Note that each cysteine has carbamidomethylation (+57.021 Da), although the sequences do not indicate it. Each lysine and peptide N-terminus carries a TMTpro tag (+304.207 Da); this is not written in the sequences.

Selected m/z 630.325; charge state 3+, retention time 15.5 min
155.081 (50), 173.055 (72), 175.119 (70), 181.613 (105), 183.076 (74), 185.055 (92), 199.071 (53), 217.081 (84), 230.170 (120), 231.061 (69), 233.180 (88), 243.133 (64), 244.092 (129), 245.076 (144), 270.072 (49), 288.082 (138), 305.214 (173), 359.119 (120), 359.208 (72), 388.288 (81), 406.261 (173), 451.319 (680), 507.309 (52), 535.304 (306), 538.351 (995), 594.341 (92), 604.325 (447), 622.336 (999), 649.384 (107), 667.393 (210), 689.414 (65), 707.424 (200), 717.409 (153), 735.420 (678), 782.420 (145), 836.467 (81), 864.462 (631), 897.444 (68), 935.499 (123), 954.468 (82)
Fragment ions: int GD at 173.06, int ES-H2O at 199.07, int ES at 217.08, int DD at 231.06, int LE at 243.13, int AGD at 244.09, int DE at 245.08, int GDD at 288.08, whole tag at 305.21, int AGDD at 359.12, b(1) at 406.26, y(1) at 451.32, a(2) at 507.31, b(2) at 535.30, y(2) at 538.35, a(3) at 594.34, b(3)-H2O at 604.33, b(3) at 622.34, y(3)-H2O at 649.38, y(3) at 667.39, a(4) at 707.42, b(4)-H2O at 717.41, b(4) at 735.42, y(4) at 782.42, a(5) at 836.47, b(5) at 864.46, y(5) at 897.44, b(6) at 935.50, y(6) at 954.47
Assignment: TESLEAGDDESK
Probability correct: 99%
PTMs: only the fixed ones
Calculated monoisotopic mass: 1887.9559 Da
Intensity explained: 89%
Bonds covered: 11 of 11
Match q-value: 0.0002
Residues whose order the peaks leave open: none

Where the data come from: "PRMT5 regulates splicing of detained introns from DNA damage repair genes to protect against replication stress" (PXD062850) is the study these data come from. The analysed material came from Homo sapiens. Sample conditions: material: Merkel cell carcinoma cells. Protease used: trypsin. Instrument = Orbitrap Eclipse; fragmentation = HCD.